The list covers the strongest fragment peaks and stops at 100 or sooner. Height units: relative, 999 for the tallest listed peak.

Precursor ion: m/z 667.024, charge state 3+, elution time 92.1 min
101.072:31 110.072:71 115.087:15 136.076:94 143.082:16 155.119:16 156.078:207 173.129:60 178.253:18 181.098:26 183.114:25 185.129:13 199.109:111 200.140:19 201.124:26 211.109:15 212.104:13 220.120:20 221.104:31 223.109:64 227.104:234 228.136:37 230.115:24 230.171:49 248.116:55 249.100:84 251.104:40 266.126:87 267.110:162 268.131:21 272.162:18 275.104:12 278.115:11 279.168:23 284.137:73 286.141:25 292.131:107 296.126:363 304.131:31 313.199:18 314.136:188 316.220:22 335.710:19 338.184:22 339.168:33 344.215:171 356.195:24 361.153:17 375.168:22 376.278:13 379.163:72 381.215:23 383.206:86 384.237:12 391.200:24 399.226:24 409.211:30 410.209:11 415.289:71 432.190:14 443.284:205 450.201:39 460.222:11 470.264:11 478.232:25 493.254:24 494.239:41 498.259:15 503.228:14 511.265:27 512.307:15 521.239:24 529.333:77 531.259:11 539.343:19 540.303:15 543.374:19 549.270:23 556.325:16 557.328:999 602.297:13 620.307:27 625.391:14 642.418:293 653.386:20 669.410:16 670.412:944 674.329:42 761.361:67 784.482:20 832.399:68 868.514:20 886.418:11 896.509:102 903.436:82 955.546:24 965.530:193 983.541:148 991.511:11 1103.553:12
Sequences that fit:
* (+229.16)-NVNIPESIAASYQVQH [99%]
Modified residues: a TMT 6/10/11-plex tag on the N-terminus
Theoretical neutral mass: 1998.0373 Da
Bond coverage: 14 of 15
Protein match: NMT1/THI5 like domain protein (Dhaf_2659, B8FW73)
Protein positions: 269-284
Organism: Desulfitobacterium hafniense
Peptide ends: one end was not made by the enzyme
Labelled peaks: 156.078: y(1) | 284.137: y(2) | 383.206: y(3) | 511.265: y(4) | 674.329: y(5) | 761.361: y(6) | 832.399: y(7) | 903.436: y(8) | 1103.553: y(10) | 344.215: b(1) | 443.284: b(2) | 557.328: b(3) | 670.412: b(4) | 896.509: b(6) | 983.541: b(7) | 266.126: y(2)-18 | 267.110: y(2)-17 | 493.254: y(4)-18 | 494.239: y(4)-17 | 886.418: y(8)-17 | 540.303: b(3)-17 | 653.386: b(4)-17 | 965.530: b(7)-18 | 316.220: a(1) | 415.289: a(2) | 529.333: a(3) | 642.418: a(4) | 868.514: a(6) | 955.546: a(7) | 115.087: int(AA-28) | 143.082: int(AA) | 173.129: int(SI-28) | 183.114: int(SI-18) | 185.129: int(IA) | 199.109: int(PE-28) | 200.140: int(NI-28) | 201.124: int(SI) | 212.104: int(AAS-18) | 223.109: int(SY-28) | 227.104: int(PE) | 228.136: int(NI) | 230.115: int(AAS) | 251.104: int(SY) | 272.162: int(SIA) | 292.131: int(YQ) | 296.126: int(PES-18) | 314.136: int(PES) | 356.195: int(QVQ) | 361.153: int(SYQ-18) | 379.163: int(SYQ) | 391.200: int(YQV) | 450.201: int(ASYQ) | 478.232: int(SYQV) | 498.259: int(PESIA) | 101.072: imm. Q | 110.072: imm. H | 136.076: imm. Y | 230.171: tag ion

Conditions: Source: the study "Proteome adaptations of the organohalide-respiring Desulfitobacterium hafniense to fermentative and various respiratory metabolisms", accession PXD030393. The biological source of the sample is Desulfitobacterium hafniense DCB-2. Experimental condition: strain: DCB-2; material: cells; extract: OFF-Gel peptide fraction; fraction: 05. Digestion protease: trypsin. The mass spectrometer used was Orbitrap Fusion Lumos, with HCD as the fragmentation method.